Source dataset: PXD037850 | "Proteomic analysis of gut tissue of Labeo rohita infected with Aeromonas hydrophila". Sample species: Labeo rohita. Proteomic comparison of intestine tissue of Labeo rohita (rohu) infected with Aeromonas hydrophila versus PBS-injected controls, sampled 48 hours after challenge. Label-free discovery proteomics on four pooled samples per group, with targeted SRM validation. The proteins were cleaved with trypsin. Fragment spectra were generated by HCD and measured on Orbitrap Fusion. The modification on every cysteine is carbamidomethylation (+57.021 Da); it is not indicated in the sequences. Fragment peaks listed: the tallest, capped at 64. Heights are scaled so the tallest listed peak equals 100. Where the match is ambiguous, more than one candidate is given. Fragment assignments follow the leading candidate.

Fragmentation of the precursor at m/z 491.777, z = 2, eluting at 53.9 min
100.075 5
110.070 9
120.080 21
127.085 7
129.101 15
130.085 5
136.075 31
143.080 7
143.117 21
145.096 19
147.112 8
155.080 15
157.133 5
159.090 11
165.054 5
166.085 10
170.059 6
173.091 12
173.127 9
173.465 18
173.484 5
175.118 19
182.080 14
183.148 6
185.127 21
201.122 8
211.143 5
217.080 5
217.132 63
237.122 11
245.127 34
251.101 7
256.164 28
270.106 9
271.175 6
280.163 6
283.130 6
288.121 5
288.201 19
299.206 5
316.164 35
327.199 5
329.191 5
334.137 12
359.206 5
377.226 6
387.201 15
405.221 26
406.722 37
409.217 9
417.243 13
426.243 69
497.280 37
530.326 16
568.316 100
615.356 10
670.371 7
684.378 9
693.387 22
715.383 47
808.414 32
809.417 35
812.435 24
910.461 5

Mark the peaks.
175.118 -> y1; 329.191 -> y3; 426.243 -> y4; 497.280 -> y5; 568.316 -> y6; 715.383 -> y7; 812.435 -> y8; 406.722 -> y8++; 409.217 -> y4-NH3; 143.117 -> a2; 316.164 -> PFA internal; 387.201 -> PFAA internal; 120.080 -> immonium F

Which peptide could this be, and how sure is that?
GIPFAAPPGR
Match probability: 0.99
Probable second peptide in the scan: ATDYLELR, charge 2, m/z 490.76; its peaks: 173.091 -> b2; 288.201 -> y2; 417.243 -> y3; 530.326 -> y4; 693.387 -> y5; 808.414 -> y6